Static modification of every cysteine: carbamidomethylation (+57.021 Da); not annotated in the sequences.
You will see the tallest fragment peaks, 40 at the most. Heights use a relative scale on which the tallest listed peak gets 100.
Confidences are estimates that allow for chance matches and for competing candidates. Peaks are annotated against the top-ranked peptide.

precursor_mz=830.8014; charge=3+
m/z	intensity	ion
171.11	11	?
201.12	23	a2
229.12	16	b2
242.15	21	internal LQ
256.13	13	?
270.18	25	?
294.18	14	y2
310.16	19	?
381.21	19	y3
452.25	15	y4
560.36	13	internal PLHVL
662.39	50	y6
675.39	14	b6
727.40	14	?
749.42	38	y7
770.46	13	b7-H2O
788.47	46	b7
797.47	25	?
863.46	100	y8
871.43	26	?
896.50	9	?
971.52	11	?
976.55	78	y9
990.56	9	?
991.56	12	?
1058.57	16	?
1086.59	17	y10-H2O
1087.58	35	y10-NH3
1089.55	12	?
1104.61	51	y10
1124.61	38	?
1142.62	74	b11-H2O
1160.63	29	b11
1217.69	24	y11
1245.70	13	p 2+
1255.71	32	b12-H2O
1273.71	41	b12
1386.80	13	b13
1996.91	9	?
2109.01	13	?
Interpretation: EVPLHVLPTSSLLQLNSPLASFK (0.99)
PTMs: none
Formula: C115H188N28O33
Share of listed intensity explained: 75%
Backbone bonds with an ion: 13 of 22
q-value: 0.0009
Measured neutral mass: 2489.382 Da
Residues whose order the peaks leave open: E1-V2, P3-V6, P8-S11, P18-L19, F22-K23

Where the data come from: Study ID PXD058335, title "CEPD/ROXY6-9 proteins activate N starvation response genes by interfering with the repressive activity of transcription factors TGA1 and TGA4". Taxonomy: Arabidopsis thaliana. Proximity labeling (TurboID) was used to identify proteins near the glutaredoxin-like protein ROXY9/CEPD in Arabidopsis roots, to understand how CEPDs activate nitrogen starvation response genes through TGA1/TGA4 transcription factors. Roots from UBQ10:HA2-TurboID-ROXY9 lines (cepd quadruple mutant background) and a UBQ10:HA2-TurboID control line, grown under full-nutrition or full-to-low nitrogen transfer regimes, were biotin-labeled in 4 independent experiments. Sample details: strain: Col-0; material: root; treatment: biotin 150 µM, 1 h; extract: streptavidin pull-down of biotinylated proteins. Digestion protease: trypsin. Instrument = Q Exactive HF. The software merged each recognised isotope cluster into one peak at charge 1.